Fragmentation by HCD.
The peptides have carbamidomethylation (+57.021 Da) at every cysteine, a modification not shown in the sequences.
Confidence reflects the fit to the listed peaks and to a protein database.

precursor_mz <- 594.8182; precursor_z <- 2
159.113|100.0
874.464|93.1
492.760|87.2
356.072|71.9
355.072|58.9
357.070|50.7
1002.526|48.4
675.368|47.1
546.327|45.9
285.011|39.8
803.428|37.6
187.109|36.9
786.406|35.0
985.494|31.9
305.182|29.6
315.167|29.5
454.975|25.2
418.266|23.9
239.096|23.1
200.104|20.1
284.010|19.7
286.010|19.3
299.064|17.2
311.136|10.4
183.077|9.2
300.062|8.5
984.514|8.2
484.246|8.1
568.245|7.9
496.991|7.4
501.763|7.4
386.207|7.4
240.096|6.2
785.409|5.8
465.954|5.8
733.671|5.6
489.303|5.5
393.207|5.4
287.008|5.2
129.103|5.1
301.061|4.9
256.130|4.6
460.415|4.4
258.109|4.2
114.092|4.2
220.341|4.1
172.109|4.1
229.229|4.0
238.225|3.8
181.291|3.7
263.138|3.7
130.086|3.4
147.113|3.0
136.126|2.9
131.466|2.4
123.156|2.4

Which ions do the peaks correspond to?
y1-H2O (129.103); y1-NH3 (130.086); y1 (147.113); a2 (159.113); QA-CO internal (172.109); b2 (187.109); QA internal (200.104); QE-H2O internal (240.096); QE internal (258.109); y3 (305.182); b3 (315.167); b4 (386.207); y4 (418.266); y5 (489.303); y10-H2O 2+ (492.760); y10 2+ (501.763); y6 (546.327); y7 (675.368); y8-H2O (785.409); y8-NH3 (786.406); y8 (803.428); y9 (874.464); y10-H2O (984.514); y10-NH3 (985.494); y10 (1002.526)

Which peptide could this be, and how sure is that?
SVQAQEGALGTK 99%

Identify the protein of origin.
Centromere protein O (CENPO, Q9BU64), residues 40 to 51.